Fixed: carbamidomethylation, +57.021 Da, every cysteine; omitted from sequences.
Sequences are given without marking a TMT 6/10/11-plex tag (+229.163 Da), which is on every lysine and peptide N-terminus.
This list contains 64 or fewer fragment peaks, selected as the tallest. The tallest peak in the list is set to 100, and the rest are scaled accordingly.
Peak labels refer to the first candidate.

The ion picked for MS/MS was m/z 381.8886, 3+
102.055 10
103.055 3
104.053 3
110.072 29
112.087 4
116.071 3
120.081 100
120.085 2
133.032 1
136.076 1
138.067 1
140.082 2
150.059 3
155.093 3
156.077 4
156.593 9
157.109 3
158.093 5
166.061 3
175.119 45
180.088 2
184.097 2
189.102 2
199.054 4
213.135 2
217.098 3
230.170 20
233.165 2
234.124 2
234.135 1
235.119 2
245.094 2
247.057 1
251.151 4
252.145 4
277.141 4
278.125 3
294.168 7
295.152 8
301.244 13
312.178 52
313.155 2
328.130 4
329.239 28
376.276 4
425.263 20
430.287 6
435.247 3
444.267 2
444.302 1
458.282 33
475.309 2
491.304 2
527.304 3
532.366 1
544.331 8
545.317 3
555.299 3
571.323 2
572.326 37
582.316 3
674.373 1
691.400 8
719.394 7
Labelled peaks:
Imm-F 120.081
y2 312.178
y1 175.119
b3 572.326
b2 458.282
Imm-H 110.072
b1 329.239
y3 425.263
tag ion 230.170
a1 301.244
Imm-E 102.055
y2^2 156.593
a3 544.331
y2-NH3 295.152
a4 691.400
y2-H2O 294.168
b4 719.394
a2 430.287
y1-NH3 158.093
internal IH 251.151
Imm-R-NH3 112.087
y1-H2O 157.109
b3-NH3 555.299
y3^2 213.135
Leading candidate: VENFIHR
Confidence: very strong
Modified residues: only the fixed ones
Elemental formula: C49[13C]4H83N14[15N]O13
Calculated monoisotopic mass: 1142.6399 Da
Intensity explained: 83%
Bonds covered: 6 of 6
Species: Oreochromis niloticus
Observed mass: 1142.644 Da
Stretches of unproven order: none

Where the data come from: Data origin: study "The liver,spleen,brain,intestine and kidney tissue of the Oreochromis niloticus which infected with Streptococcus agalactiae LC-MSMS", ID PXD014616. The sample was prepared from Oreochromis niloticus niloticus. Sample conditions: fraction: 5. Peptides were generated by digestion with trypsin. Fragmentation by HCD; spectra measured on Q Exactive.